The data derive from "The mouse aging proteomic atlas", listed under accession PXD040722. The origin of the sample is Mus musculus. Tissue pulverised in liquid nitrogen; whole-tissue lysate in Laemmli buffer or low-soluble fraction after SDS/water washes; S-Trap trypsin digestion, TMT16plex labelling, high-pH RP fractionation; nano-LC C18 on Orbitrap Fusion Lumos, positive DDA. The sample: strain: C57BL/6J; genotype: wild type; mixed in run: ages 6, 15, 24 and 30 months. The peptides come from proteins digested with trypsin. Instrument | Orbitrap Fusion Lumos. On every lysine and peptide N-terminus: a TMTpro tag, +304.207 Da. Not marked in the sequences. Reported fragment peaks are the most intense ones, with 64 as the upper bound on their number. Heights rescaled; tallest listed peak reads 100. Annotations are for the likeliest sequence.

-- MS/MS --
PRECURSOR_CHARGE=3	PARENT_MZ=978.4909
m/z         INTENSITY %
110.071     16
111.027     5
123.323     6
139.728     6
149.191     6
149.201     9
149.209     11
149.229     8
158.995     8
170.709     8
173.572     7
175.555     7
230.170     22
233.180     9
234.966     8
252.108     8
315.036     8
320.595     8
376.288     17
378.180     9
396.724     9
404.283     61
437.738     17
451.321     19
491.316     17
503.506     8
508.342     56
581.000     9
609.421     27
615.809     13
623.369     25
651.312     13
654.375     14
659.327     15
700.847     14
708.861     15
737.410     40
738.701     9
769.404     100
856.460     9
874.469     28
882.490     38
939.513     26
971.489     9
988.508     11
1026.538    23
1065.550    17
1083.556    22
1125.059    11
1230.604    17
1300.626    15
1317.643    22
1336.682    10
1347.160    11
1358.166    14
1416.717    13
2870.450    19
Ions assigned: 451.321 (y1 +K); 508.342 (y2 +G); 623.369 (y3 +D); 737.410 (y4 +N); 874.469 (y5 +H); 437.738 (y5++); 988.508 (y6 +N); 615.809 (y8++ +NQ); 1317.643 (y9 +S); 659.327 (y9++); 1416.717 (y10 +V); 708.861 (y10++); 404.283 (b1 +V); 491.316 (b2 +S); 654.375 (b3 +Y); 769.404 (b4 +D); 882.490 (b5 +L); 939.513 (b6 +G); 1026.538 (b7 +S); 1083.556 (b8 +G); 1230.604 (b9 +M(+15.99)); 856.460 (y5-H2O); 971.489 (y6-NH3); 1300.626 (y9-NH3); 1065.550 (b8-H2O); 376.288 (a1); 252.108 (int NH); 110.071 (imm(H))
Likeliest peptide: VSYDLGSGM(+15.99)TSVVSNQNHNDGK
Conf.: very high
Modifications: oxidation on M9
Precursor error: +0.9 ppm
Intensity explained: 70%
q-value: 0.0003
Species: Mus musculus
Measured neutral mass: 2932.451 Da